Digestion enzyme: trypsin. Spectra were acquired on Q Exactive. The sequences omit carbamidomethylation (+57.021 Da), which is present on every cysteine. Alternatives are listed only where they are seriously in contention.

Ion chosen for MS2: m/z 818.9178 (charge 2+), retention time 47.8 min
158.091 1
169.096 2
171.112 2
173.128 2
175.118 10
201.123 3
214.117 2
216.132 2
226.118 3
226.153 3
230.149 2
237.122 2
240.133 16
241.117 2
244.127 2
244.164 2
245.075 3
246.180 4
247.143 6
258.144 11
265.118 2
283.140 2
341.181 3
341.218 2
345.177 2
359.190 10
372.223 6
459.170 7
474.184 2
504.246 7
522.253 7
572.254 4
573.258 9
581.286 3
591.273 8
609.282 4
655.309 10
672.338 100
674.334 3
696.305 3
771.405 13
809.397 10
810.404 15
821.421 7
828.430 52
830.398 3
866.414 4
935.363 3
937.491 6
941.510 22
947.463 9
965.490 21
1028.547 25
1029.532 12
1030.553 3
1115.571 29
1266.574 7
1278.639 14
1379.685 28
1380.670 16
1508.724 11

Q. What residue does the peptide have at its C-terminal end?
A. Arginine, symbol R.

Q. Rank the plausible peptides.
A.
1. KETYSSLGVPASGNAR: 99%

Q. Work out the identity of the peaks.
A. {"158.091": "y1-NH3", "169.096": "PA internal", "171.112": "LG internal", "173.128": "SL-CO internal", "175.118": "y1", "201.123": "SL internal", "230.149": "a2", "237.122": "TY-CO internal", "240.133": "b2-H2O", "241.117": "b2-NH3", "258.144": "b2", "265.118": "TY internal", "341.181": "b3-H2O", "345.177": "SSLG internal", "359.190": "b3", "504.246": "y5", "522.253": "b4", "581.286": "a5", "591.273": "b5-H2O", "609.282": "b5", "655.309": "y7-NH3", "672.338": "y7", "771.405": "y8", "809.397": "b7", "810.404": "precursor-NH3 2+", "828.430": "y9", "866.414": "b8", "937.491": "a9", "941.510": "y10", "965.490": "b9", "1028.547": "y11", "1115.571": "y12", "1278.639": "y13", "1379.685": "y14", "1508.724": "y15"}

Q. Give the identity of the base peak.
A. Ion: y7. m/z: 672.338. Corresponds to the last 7 residues (PASGNAR), charge 1+.

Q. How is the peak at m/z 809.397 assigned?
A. The ion b7 accounts for m/z 809.397: the first 7 residues (KETYSSL), charge 1+.

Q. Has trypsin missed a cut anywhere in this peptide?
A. The number of missed sites is 1: after K1.

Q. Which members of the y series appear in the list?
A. y1, y5, y7, y8, y9, y10, y11, y12, y13, y14 and y15.